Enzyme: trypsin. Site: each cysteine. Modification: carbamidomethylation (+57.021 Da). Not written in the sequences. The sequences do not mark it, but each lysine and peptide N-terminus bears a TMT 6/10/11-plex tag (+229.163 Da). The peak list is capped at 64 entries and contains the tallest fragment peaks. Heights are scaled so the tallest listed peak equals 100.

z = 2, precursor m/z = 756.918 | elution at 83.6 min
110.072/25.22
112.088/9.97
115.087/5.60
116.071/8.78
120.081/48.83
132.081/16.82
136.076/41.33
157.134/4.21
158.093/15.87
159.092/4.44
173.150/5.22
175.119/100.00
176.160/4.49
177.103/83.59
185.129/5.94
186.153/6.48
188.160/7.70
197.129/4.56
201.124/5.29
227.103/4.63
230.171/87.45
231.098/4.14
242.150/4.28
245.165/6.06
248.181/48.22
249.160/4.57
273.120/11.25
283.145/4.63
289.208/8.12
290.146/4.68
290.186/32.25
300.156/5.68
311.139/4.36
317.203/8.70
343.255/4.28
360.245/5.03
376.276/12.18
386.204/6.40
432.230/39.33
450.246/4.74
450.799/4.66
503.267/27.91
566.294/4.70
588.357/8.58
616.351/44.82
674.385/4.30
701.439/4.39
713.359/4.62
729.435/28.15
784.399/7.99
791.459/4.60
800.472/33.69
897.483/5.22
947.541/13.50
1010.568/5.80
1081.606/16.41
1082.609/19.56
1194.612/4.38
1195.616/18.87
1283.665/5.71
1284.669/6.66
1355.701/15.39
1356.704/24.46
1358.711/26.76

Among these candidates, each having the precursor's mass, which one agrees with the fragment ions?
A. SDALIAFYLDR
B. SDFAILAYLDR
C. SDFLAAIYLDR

Selected: A, SDALIAFYLDR. Matches (b and y ions) = 15 for A, 7 for B and 7 for C.

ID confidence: 0.99
Labelled peaks:
- y1, 175.12
- y2, 290.15
- y4, 566.29
- y5, 713.36
- y6, 784.40
- y7, 897.48
- y8, 1010.57
- y9, 1081.61
- b1, 317.20
- b2, 432.23
- b3, 503.27
- b4, 616.35
- b5, 729.44
- b6, 800.47
- b7, 947.54
- y1-NH3, 158.09
- y2-NH3, 273.12
- y3-NH3, 386.20
- a1, 289.21
- a4, 588.36
- a5, 701.44
- int(AL-CO), 157.13
- int(AL), 185.13
- int(FY-CO), 283.15
- int(DAL), 300.16
- int(FY), 311.14
- Imm-R-NH3, 112.09
- Imm-F, 120.08
- Imm-Y, 136.08
- whole tag, 230.17
- y9 isotope, 1082.61